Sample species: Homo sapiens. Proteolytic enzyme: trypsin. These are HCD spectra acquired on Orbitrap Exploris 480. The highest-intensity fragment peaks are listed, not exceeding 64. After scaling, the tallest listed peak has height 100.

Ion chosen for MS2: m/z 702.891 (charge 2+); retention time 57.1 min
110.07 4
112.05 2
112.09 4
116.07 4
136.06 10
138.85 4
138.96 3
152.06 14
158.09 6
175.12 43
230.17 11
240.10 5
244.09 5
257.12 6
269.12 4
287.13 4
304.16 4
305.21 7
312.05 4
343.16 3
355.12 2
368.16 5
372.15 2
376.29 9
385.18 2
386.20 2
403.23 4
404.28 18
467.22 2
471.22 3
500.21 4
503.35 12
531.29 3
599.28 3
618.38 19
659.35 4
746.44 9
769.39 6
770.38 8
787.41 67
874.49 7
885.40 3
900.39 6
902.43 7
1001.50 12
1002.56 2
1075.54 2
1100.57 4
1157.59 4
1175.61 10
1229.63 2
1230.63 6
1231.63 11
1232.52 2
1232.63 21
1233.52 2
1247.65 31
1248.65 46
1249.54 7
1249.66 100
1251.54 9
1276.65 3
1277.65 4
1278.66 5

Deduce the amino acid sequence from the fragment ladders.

Given a precursor m/z of 702.891 and a charge of 2+, the neutral mass equals 1403.767 Da.

y series, read from the C-terminus, starting from water plus a proton (19.018):
y1 175.12: +156.10 = R
y2 304.16: +129.04 = E
y3 403.23: +99.07 = V
y4 531.29: +128.06 = Q
y5 659.35: +128.06 = Q
y6 787.41: +128.06 = Q
y7 902.43: +115.02 = D
y8 1001.50: +99.07 = V
Going from the last y ion to the whole peptide (MH+): 403.27 = V with the terminal +304.21

b ladder, read from the N-terminal end, beginning with a proton (1.007):
b1 404.28: +403.27 = V with the terminal +304.21
b2 503.35: +99.07 = V
b3 618.38: +115.03 = D
b4 746.44: +128.06 = Q
b5 874.49: +128.05 = Q
b6 1002.56: +128.07 = Q
The last b ion falls 384.20 short of MH+ minus water, which corresponds to unidentified residues

Match = [TMTpro]-VVDQQQVER, mass (calc.) = 1403.769 Da.

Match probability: 0.99
Assigned peaks: 112.09: immonium R-17, 158.09: y1-17, 175.12: y1, 287.13: y2-17, 304.16: y2, 305.21: intact tag, 343.16: VDQ internal, 372.15: DQQ internal, 376.29: a1, 385.18: QQQ internal, 386.20: y3-17, 403.23: y3, 404.28: b1, 471.22: VDQQ internal, 500.21: DQQQ internal, 503.35: b2, 531.29: y4, 618.38: b3, 659.35: y5, 746.44: b4, 769.39: y6-18, 770.38: y6-17, 787.41: y6, 874.49: b5, 885.40: y7-17, 902.43: y7, 1001.50: y8, 1002.56: b6